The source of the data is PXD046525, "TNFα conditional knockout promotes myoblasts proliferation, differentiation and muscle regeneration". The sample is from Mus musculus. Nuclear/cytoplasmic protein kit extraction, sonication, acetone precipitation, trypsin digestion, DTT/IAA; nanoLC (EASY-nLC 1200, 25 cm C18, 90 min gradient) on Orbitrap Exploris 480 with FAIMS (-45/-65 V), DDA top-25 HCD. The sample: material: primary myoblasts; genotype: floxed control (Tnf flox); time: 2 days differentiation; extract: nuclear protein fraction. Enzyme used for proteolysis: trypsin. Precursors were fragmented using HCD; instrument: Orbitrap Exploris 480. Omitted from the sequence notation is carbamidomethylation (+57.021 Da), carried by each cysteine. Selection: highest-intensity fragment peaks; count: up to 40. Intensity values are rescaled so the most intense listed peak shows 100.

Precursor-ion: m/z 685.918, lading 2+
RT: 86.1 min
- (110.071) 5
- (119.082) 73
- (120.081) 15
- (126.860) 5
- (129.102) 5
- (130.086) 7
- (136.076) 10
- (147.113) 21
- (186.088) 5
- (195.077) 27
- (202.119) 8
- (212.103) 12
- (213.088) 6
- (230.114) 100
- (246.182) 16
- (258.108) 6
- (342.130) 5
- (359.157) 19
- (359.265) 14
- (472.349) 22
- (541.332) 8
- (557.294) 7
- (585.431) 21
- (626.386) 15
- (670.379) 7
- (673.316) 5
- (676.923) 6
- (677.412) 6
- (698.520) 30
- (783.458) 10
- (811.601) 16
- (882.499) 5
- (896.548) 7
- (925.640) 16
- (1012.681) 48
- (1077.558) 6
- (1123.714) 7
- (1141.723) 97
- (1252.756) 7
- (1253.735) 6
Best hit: TQESNLLLLLVK (confidence 0.99)
PTMs: none
Formula: C62H111N15O19
Explained intensity: 72%
Cleavages seen: 10 of 11
From protein: Laminin subunit alpha-1 (Lama1, P19137)
Position in protein: 1782-1793
Taxon: Mus musculus
Observed mass: 1369.821 Da
Residues whose order the peaks leave open: T1-Q2
What each peak is: y(1) 147.113, y(2) 246.182, y(3) 359.265, y(4) 472.349, y(5) 585.431, y(6) 698.520, y(7) 811.601, y(8) 925.640, y(9) 1012.681, y(10) 1141.723, b(2) 230.114, b(3) 359.157, b(6) 673.316, y(1)-H2O 129.102, y(1)-NH3 130.086, y(10)-H2O 1123.714, y(11)-NH3 1252.756, y(11)-H2O^2 626.386, b(2)-H2O 212.103, b(2)-NH3 213.088, b(3)-NH3 342.130, a(2) 202.119, parent-NH3^2 677.412, int QE 258.108